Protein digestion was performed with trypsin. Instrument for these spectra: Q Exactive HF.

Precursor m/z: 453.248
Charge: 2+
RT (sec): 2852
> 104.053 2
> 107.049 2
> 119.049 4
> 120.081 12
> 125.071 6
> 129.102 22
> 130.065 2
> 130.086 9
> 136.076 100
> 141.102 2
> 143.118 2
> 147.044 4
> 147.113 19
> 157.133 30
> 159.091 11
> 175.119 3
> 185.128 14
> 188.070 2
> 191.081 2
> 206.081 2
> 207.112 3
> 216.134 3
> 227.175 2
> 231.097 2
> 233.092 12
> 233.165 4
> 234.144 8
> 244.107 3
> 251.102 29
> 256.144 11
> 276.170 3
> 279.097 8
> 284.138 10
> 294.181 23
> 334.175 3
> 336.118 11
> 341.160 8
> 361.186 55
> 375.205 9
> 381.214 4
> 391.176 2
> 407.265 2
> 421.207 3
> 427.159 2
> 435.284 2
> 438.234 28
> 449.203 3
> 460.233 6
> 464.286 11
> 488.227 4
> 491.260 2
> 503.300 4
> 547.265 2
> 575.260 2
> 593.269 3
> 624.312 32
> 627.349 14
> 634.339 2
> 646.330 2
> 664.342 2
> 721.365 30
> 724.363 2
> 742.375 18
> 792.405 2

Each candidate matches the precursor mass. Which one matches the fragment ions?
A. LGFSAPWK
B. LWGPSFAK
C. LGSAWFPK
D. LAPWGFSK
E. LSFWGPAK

Result: D, LAPWGFSK.

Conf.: 99%
Peaks accounted for:
y1+ 147.113
y2+ 234.144
y3+ 381.214
y4+ 438.234
y5+ 624.312
y6+ 721.365
y6++ 361.186
y7+ 792.405
b2+ 185.128
y1-H2O+ 129.102
y1-NH3+ 130.086
y2-H2O+ 216.134
y4-NH3+ 421.207
a2+ 157.133
int WG 244.107
int PW-CO 256.144
int PW 284.138
int PWG 341.160
int WGF 391.176
int PWGF 488.227
int PWGFS 575.260
imm. F 120.081
imm. W 159.091
Apparently also in the isolation window: YDYGIFK, 2+, precursor 453.22. Ions: b2+ 279.097, y2+ 294.181, y3+ 407.265, y4+ 464.286, y5+ 627.349, y6+ 742.375